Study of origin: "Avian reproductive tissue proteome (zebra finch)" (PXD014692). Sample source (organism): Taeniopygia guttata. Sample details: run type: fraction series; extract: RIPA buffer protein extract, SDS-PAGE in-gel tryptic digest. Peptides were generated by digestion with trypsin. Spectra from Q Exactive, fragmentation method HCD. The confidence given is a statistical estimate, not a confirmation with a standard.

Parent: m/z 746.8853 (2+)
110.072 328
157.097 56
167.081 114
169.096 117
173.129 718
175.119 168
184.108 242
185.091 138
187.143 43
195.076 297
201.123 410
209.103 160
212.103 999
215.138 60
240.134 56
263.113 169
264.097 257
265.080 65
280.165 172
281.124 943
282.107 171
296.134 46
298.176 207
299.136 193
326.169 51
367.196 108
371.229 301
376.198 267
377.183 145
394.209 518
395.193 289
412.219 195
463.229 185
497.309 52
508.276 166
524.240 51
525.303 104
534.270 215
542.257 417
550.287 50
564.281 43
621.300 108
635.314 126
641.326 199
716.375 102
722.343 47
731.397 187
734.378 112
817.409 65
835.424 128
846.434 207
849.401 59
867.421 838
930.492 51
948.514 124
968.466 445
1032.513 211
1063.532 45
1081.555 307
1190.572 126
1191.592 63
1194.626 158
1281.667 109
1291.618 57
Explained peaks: 542.257 y5; 641.326 y6 +V; 867.421 y8 +PE; 968.466 y9 +T; 1081.555 y10 +L; 1194.626 y11 +L; 1281.667 y12 +S; 212.103 b2 +NP; 299.136 b3 +S; 412.219 b4 +L; 525.303 b5 +L; 195.076 b2-NH3; 281.124 b3-H2O; 282.107 b3-NH3; 394.209 b4-H2O; 395.193 b4-NH3; 508.276 b5-NH3; 835.424 b8-NH3; 184.108 a2; 497.309 a5; 157.097 PS-CO internal; 167.081 PS-H2O internal; 173.129 SL-CO internal; 185.091 PS internal; 187.143 LT-CO internal; 201.123 SL internal; 209.103 HA internal; 215.138 LT internal; 280.165 PSL-H2O internal; 296.134 HAS internal; 298.176 PSL internal; 326.169 PEV internal; 463.229 PEVH internal; 534.270 PEVHA internal; 621.300 PEVHAS internal; 110.072 imm. H
Likeliest peptide: NPSLLTPEVHASLD
Assignment confidence: 0.99
Precursor mass error: -0.6 ppm
Bond coverage: 7 of 13
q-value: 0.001